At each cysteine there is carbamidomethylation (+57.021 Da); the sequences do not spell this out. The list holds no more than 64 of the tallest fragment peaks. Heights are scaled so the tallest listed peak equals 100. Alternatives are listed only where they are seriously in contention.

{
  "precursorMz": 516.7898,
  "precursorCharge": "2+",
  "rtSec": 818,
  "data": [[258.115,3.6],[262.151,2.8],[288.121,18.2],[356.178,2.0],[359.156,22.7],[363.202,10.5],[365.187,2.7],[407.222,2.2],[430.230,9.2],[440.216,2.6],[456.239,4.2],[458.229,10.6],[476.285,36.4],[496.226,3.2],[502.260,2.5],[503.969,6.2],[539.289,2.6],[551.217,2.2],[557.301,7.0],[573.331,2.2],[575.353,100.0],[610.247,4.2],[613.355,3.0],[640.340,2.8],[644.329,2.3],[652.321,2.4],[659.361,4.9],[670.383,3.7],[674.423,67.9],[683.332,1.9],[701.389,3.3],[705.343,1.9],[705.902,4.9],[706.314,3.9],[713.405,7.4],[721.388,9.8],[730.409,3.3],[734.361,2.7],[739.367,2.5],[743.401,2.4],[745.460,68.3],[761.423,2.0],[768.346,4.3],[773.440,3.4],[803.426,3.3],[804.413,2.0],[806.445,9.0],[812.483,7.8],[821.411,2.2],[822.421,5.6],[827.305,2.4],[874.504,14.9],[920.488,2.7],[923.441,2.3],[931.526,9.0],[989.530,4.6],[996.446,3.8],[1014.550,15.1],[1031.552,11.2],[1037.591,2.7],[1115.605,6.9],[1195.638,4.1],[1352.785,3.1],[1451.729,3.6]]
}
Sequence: TGEAVVLTSR
How sure: 0.99
Modified residues: none
Calculated monoisotopic mass: 1031.5611 Da
Share of listed intensity explained: 66%
Backbone bonds with an ion: 8 of 9
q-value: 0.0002
Order not fixed by the main ion series: S9-R10
Ion assignments:
m/z 262.15: y2
m/z 363.20: y3
m/z 476.29: y4
m/z 575.35: y5
m/z 674.42: y6
m/z 745.46: y7
m/z 874.50: y8
m/z 931.53: y9
m/z 288.12: b3
m/z 359.16: b4
m/z 458.23: b5
m/z 557.30: b6
m/z 670.38: b7
m/z 440.22: b5-18
m/z 539.29: b6-18
m/z 430.23: a5

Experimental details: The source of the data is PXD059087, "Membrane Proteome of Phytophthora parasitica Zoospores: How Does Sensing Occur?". The biological source of the sample is Phytophthora nicotianae. Sample details: material: zoospore flagella membrane fraction; time: zoospore stage; medium: V8 liquid medium, then 2% water agar for 7 days, zoospores released in water; extract: membrane-enriched (Mem-PER), SDS-PAGE gel band in-gel tryptic digest. The digestion used trypsin. Mass spectrometer: timsTOF Pro.